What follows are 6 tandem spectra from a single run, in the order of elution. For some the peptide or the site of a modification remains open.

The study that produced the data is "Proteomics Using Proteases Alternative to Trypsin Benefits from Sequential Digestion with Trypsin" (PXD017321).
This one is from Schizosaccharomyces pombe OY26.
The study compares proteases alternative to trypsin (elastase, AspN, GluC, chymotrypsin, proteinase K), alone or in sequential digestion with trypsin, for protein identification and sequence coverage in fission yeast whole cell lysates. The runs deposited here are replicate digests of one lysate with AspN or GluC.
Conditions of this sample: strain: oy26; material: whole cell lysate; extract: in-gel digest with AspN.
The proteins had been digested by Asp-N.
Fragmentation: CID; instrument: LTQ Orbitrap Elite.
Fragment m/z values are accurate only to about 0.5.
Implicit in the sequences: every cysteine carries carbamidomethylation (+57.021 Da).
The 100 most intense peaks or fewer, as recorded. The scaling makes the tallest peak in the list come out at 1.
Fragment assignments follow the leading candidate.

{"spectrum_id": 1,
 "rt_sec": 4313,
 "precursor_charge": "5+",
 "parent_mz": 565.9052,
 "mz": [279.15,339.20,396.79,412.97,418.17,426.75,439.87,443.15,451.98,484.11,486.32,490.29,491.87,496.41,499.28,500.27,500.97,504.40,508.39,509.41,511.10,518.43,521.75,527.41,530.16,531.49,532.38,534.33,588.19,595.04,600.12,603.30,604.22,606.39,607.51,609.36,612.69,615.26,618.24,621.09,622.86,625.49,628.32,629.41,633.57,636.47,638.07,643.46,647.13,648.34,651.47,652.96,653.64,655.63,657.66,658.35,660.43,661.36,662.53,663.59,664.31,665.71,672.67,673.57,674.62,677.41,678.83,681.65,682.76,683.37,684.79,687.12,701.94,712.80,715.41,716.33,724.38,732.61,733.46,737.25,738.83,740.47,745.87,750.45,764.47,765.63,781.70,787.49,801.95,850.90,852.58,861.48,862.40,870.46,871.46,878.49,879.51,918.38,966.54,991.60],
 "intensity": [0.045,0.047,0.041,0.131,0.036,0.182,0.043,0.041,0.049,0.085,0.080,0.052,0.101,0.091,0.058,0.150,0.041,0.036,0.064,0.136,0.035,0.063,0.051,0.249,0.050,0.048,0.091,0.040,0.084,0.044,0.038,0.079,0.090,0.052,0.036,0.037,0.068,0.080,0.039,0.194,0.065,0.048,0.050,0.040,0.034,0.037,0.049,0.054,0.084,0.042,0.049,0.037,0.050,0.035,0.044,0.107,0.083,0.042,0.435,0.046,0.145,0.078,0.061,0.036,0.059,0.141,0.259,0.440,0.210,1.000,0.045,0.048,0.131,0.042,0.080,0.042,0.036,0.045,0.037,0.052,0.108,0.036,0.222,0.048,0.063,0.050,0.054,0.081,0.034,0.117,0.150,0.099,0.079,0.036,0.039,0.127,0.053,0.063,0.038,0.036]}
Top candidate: no peptide assigned

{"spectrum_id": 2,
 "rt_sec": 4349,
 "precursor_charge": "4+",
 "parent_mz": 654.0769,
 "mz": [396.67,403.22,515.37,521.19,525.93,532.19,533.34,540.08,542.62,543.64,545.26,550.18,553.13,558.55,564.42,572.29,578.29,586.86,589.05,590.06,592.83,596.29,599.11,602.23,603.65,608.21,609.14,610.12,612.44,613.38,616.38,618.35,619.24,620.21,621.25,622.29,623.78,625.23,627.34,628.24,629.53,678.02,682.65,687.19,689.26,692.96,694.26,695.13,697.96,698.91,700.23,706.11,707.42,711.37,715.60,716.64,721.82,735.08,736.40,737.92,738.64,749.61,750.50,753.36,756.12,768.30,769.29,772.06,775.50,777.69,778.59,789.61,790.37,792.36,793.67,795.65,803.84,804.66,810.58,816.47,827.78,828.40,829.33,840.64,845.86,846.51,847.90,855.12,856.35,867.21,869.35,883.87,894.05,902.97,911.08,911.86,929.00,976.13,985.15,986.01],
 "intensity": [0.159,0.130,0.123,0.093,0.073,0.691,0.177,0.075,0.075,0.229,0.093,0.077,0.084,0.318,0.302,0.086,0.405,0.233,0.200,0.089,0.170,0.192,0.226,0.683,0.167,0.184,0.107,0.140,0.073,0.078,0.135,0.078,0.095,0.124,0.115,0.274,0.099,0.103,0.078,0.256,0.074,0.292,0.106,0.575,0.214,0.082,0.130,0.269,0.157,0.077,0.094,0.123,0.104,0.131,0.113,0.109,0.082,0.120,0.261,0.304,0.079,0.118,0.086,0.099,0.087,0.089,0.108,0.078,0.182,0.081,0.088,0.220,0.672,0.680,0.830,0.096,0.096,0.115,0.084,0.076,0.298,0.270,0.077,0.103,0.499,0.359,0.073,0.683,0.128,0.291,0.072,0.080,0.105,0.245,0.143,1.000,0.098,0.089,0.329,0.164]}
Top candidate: not identified

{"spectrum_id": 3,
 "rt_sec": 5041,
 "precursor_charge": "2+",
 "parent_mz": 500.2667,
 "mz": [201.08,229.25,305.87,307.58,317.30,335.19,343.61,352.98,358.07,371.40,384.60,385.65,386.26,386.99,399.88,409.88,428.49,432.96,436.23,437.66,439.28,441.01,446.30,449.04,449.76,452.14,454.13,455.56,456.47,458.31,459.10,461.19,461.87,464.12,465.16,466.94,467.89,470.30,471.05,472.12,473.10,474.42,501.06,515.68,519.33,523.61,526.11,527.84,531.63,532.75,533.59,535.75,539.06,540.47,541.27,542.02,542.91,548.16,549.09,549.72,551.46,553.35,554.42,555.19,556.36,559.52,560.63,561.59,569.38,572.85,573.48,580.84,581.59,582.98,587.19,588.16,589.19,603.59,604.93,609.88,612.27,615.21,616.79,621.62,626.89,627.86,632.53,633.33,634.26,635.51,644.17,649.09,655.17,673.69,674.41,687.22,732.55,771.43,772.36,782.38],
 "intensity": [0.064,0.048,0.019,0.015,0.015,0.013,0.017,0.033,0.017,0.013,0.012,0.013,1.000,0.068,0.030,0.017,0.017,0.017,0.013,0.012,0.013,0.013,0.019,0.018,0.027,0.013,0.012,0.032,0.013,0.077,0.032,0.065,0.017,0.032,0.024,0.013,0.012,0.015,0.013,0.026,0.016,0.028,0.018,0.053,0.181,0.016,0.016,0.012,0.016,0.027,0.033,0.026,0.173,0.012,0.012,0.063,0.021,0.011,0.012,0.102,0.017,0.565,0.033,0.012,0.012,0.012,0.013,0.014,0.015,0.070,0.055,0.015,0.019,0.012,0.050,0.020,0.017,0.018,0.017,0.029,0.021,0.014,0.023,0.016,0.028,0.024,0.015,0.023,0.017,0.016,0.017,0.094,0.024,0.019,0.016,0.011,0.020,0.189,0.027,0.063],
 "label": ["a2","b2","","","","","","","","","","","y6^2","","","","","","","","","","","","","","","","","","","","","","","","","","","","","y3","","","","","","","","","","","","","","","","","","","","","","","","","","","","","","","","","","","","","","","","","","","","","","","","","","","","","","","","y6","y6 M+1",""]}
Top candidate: DIPAEWIR - very low

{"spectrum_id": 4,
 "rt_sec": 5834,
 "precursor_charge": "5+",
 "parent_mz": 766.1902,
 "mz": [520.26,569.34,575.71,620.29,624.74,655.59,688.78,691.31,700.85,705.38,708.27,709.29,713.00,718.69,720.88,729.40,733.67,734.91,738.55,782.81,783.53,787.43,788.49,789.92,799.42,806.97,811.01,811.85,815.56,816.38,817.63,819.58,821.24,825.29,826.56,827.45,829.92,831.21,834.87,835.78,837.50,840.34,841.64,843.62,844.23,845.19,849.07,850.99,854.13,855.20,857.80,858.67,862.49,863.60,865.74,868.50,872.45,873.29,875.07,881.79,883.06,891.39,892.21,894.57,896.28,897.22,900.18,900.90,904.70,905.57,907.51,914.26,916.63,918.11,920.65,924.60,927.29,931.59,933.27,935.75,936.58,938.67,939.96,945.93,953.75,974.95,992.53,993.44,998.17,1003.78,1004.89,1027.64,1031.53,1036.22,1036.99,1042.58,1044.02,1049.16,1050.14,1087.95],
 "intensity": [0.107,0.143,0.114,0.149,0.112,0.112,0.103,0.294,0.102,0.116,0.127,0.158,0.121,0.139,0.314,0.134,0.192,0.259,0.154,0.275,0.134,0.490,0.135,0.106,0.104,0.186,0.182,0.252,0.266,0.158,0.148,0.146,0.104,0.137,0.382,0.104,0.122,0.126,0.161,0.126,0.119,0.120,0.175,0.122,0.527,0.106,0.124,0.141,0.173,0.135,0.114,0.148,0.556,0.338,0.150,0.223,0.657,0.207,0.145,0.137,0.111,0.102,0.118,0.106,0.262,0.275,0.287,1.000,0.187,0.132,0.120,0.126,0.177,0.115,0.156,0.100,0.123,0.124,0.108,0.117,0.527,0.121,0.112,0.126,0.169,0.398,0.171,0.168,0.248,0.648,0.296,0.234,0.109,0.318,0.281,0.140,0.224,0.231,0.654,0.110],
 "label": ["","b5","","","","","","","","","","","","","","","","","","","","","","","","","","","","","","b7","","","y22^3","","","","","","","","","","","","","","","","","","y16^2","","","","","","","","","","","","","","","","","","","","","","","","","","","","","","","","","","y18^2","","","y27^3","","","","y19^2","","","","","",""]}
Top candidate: DILNLIHSSNNEFMKSIFPVAEESNSRRRPPTAG - medium

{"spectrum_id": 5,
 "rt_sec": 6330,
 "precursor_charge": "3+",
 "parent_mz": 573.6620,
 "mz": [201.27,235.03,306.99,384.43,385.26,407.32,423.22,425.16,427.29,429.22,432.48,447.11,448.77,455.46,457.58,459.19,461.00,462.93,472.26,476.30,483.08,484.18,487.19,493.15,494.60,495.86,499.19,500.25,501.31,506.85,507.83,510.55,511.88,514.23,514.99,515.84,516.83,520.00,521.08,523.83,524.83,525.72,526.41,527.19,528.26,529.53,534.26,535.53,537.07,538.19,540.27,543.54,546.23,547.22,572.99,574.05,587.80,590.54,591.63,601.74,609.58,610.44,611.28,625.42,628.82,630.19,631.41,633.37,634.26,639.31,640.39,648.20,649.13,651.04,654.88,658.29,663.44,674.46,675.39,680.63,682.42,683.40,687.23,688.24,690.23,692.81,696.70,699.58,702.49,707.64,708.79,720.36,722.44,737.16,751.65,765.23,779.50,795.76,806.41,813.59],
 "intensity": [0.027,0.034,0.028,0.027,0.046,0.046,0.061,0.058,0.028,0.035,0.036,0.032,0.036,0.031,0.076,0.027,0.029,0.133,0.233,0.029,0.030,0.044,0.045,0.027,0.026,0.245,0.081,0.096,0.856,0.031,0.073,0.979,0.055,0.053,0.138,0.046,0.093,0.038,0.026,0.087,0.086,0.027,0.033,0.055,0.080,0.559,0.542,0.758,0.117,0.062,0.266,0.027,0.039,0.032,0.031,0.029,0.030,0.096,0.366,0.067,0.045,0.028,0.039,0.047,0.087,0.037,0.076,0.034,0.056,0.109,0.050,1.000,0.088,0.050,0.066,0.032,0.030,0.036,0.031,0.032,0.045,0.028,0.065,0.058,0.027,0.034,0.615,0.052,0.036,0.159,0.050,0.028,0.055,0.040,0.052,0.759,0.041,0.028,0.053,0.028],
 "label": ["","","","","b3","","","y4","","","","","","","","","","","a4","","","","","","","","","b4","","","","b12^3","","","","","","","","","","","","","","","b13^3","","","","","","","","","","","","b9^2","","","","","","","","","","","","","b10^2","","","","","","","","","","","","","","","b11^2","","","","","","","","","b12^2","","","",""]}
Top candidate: DIRDIWLRIIPHAT - fairly high
Mods: none
Protein match: L-2-aminoadipate reductase (lys1, P40976)
Species: Schizosaccharomyces pombe

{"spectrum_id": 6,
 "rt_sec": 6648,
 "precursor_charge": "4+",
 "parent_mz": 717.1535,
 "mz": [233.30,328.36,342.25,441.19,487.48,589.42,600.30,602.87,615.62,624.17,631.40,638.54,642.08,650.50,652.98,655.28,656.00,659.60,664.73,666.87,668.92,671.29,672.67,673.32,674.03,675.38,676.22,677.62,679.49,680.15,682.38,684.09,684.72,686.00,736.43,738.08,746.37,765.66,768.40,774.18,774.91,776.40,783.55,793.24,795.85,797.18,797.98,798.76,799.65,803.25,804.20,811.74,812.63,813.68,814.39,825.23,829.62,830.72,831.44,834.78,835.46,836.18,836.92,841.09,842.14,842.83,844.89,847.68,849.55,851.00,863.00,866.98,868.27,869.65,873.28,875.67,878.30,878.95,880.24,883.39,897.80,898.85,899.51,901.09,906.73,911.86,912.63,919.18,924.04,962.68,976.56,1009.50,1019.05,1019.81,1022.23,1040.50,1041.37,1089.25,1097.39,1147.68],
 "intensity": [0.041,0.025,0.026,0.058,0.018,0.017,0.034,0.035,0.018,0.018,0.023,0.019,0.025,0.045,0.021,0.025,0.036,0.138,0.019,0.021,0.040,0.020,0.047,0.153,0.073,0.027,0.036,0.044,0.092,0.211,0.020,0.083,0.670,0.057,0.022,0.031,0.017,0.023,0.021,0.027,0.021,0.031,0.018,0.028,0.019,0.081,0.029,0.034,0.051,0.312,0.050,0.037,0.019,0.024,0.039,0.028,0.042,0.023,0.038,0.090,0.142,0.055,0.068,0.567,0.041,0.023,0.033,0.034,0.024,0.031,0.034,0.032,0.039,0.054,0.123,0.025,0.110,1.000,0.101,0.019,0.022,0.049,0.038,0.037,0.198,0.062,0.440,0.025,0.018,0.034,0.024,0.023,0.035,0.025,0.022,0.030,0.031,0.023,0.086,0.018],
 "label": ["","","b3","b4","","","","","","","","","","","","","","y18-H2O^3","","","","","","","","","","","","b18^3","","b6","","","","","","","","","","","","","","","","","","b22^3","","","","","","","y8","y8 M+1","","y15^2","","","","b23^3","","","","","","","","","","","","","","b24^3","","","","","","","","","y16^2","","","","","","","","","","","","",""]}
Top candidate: DPEVNESTIGRLKKELNLPVSSILTL - fairly high
Mods: none
Protein match: Orotate phosphoribosyltransferase (ura5, O94331)
Species: Schizosaccharomyces pombe